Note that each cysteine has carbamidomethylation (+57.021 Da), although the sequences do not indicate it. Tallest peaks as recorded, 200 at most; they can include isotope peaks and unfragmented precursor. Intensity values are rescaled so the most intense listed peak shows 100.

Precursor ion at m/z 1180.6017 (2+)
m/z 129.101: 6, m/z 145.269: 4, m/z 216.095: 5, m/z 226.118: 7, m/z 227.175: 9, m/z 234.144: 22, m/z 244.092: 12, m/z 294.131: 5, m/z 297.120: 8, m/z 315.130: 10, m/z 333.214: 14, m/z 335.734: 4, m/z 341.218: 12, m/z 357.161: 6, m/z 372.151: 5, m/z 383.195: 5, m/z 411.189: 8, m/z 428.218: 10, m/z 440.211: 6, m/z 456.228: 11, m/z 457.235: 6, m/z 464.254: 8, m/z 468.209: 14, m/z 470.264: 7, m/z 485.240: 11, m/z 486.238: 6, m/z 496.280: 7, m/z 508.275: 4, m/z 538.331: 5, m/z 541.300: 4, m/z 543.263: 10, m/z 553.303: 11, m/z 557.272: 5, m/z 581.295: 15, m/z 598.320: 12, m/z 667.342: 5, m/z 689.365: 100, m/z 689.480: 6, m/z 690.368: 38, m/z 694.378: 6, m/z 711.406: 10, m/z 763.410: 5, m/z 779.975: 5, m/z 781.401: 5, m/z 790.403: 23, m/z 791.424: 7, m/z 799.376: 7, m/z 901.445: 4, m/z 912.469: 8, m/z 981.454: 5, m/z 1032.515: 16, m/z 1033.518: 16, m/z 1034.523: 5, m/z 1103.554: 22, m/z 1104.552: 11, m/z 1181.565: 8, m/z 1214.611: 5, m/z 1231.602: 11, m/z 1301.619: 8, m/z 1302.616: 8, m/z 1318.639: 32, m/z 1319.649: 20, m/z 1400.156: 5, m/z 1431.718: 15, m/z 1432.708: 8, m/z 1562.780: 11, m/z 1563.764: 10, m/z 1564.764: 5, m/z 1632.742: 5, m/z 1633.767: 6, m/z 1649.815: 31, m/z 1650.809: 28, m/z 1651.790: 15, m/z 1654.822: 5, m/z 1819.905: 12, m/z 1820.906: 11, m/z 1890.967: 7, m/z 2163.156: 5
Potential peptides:
1) ILNEAGISMLSQANQTPQMVSK: 99%
Molecular formula: C99H170N28O34S2
Calculated monoisotopic mass: 2359.1876 Da
Mass error: +0.5 ppm
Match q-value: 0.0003
Peaks accounted for:
y1-H2O	129.101
int(PQ)	226.118
b2	227.175
y2	234.144
int(NE)	244.092
int(NEA-H2O)	297.120
int(NEA)	315.130
y3	333.214
b3	341.218
int(PQM)	357.161
int(NEAG)	372.151
int(PQMV)	456.228
int(PQMV) 13C	457.235
y4	464.254
b4	470.264
b5	541.300
int(PQMVS)	543.263
b6-NH3	581.295
b6	598.320
y6	689.365
y6 13C	690.368
b7-NH3	694.378
b7	711.406
b8-NH3	781.401
y7	790.403
y8-NH3	901.445
y9	1032.515
y9 13C	1033.518
y9 13C2	1034.523
y10	1103.554
y10 13C	1104.552
y11	1231.602
y12-NH3	1301.619
y12-NH3 13C	1302.616
y12	1318.639
y12 13C	1319.649
y13	1431.718
y14	1562.780
y15	1649.815
y15 13C	1650.809
b16-NH3	1654.822
y17	1819.905
y17 13C	1820.906
y18	1890.967

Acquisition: Protein cleavage by trypsin. Tandem mass spectra were obtained on Q Exactive HF by means of HCD fragmentation.